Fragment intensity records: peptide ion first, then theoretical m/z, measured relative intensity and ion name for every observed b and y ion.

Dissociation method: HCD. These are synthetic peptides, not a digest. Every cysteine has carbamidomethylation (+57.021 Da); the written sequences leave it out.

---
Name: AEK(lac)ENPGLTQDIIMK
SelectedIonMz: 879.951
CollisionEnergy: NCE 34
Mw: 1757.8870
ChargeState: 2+
mz_values: [147.113, 201.087, 278.153, 391.237, 401.203, 504.321, 530.246, 558.310, 619.348, 644.289, 747.407, 798.363, 848.455, 911.447, 961.539, 1018.560, 1115.613, 1229.656, 1358.698]
intensity_values: [12, 8, 17, 14, 49, 10, 13, 6, 9, 2, 7, 2, 17, 3, 6, 14, 100, 22, 12]
annotation: ["y1", "b2", "y2", "y3", "b3", "y4", "b4", "y10 2+", "y5", "b5", "y6", "b7", "y7", "b8", "y8", "y9", "y10", "y11", "y12"]

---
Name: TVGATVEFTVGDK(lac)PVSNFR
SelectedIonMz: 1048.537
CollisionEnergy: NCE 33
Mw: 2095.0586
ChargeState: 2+
mz_values: [175.119, 201.123, 258.145, 329.182, 529.298, 658.341, 719.383, 919.500, 1091.548, 1291.664, 1567.775]
intensity_values: [100, 18, 14, 82, 32, 13, 48, 22, 17, 19, 24]
annotation: ["y1", "b2", "b3", "b4", "b6", "b7", "y6", "y7", "y9", "y11", "y13"]

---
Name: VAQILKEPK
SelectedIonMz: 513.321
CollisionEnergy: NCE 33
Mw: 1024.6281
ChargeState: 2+
mz_values: [147.113, 171.113, 244.166, 299.171, 373.208, 412.255, 428.269, 463.787, 501.303, 614.387, 727.471, 782.477, 855.530, 926.567]
intensity_values: [21, 43, 100, 45, 13, 17, 17, 61, 23, 53, 56, 24, 35, 19]
annotation: ["y1", "b2", "y2", "b3", "y3", "b4", "y7 2+", "y8 2+", "y4", "y5", "y6", "b7", "y7", "y8"]

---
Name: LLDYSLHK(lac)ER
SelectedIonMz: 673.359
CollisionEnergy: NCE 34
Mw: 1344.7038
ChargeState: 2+
mz_values: [175.119, 227.175, 304.162, 342.202, 377.714, 421.230, 421.724, 502.762, 504.278, 560.275, 592.298, 616.817, 641.337, 754.421, 841.453, 842.441, 1004.516, 1119.543, 1232.627]
intensity_values: [31, 34, 10, 32, 4, 10, 4, 24, 30, 22, 4, 17, 61, 32, 57, 24, 49, 100, 15]
annotation: ["y1", "b2", "y2", "b3", "y5 2+", "y6 2+", "b7 2+", "y7 2+", "y3", "y8 2+", "b5", "y9 2+", "y4", "y5", "y6", "b7", "y7", "y8", "y9"]

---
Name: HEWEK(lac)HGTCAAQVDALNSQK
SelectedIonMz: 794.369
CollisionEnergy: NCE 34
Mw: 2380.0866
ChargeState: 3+
mz_values: [147.113, 181.605, 267.109, 275.171, 362.203, 460.206, 476.246, 488.717, 539.241, 582.231, 589.330, 660.367, 775.394, 782.347, 874.463, 919.406, 1002.521, 1073.559, 1144.596]
intensity_values: [29, 18, 100, 16, 29, 28, 42, 30, 27, 18, 28, 47, 67, 42, 61, 19, 30, 33, 11]
annotation: ["y1", "y3 2+", "b2", "y2", "y3", "b6 2+", "y4", "b7 2+", "b8 2+", "b4", "y5", "y6", "y7", "b5", "y8", "b6", "y9", "y10", "y11"]

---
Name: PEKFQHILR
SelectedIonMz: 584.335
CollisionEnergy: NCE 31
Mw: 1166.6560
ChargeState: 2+
mz_values: [175.119, 227.103, 288.203, 355.198, 401.287, 407.240, 471.288, 502.266, 535.809, 538.346, 630.325, 666.405, 767.383, 813.473, 880.468, 941.568, 993.552, 1070.611]
intensity_values: [30, 41, 18, 17, 16, 5, 91, 20, 35, 41, 8, 49, 6, 100, 7, 53, 7, 25]
annotation: ["y1", "b2", "y2", "b3", "y3", "y6 2+", "y7 2+", "b4", "y8 2+", "y4", "b5", "y5", "b6", "y6", "b7", "y7", "b8", "y8"]

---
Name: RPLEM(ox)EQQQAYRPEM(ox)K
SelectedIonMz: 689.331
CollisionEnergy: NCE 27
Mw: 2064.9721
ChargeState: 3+
mz_values: [147.113, 254.161, 294.148, 367.245, 386.687, 450.716, 455.726, 496.288, 514.745, 519.755, 520.244, 578.774, 583.785, 614.293, 643.323, 647.814, 676.345, 772.366, 773.875, 839.408, 886.923, 900.424, 910.445, 955.443, 960.441, 1028.483, 1038.504, 1166.562]
intensity_values: [25, 17, 67, 17, 17, 33, 8, 33, 50, 17, 33, 42, 17, 33, 25, 17, 25, 42, 50, 50, 100, 42, 58, 8, 17, 25, 33, 17]
annotation: ["y1", "b2", "y2", "b3", "b6 2+", "b7 2+", "y7 2+", "b4", "b8 2+", "y8 2+", "y4", "b9 2+", "y9 2+", "b10 2+", "b5", "y10 2+", "y5", "b6", "b12 2+", "y6", "b14 2+", "b7", "y7", "y15 2+", "b15 2+", "b8", "y8", "y9"]

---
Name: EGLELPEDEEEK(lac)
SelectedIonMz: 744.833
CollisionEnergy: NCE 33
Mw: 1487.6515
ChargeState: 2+
mz_values: [187.071, 300.155, 429.198, 474.196, 530.738, 850.331, 947.384, 1060.468, 1141.490, 1189.511]
intensity_values: [14, 18, 12, 9, 3, 5, 100, 20, 3, 5]
annotation: ["b2", "b3", "b4", "y7 2+", "y8 2+", "y6", "y7", "y8", "b10", "y9"]

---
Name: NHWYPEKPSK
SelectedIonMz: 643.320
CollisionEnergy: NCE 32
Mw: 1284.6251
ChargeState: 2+
mz_values: [147.113, 234.145, 252.109, 331.198, 438.188, 459.293, 526.751, 586.298, 588.335, 601.252, 685.388, 827.347, 848.451, 955.442, 1034.531]
intensity_values: [7, 7, 100, 47, 47, 15, 1, 14, 2, 19, 48, 3, 38, 3, 36]
annotation: ["y1", "y2", "b2", "y3", "b3", "y4", "b8 2+", "y9 2+", "y5", "b4", "y6", "b6", "y7", "b7", "y8"]

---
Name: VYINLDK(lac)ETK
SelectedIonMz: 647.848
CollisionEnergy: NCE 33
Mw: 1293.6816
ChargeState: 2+
mz_values: [147.113, 248.160, 263.139, 376.223, 377.203, 403.219, 490.266, 516.782, 577.319, 603.350, 692.346, 805.430, 919.473, 1032.557, 1195.620]
intensity_values: [12, 10, 62, 3, 6, 1, 2, 2, 26, 2, 35, 34, 100, 89, 18]
annotation: ["y1", "y2", "b2", "b3", "y3", "y6 2+", "b4", "y8 2+", "y4", "b5", "y5", "y6", "y7", "y8", "y9"]

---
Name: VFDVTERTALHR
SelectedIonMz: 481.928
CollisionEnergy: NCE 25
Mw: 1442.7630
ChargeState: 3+
mz_values: [175.119, 247.144, 362.171, 492.273, 541.807, 599.320, 672.855]
intensity_values: [2, 7, 3, 9, 13, 100, 55]
annotation: ["y1", "b2", "b3", "y8 2+", "y9 2+", "y10 2+", "y11 2+"]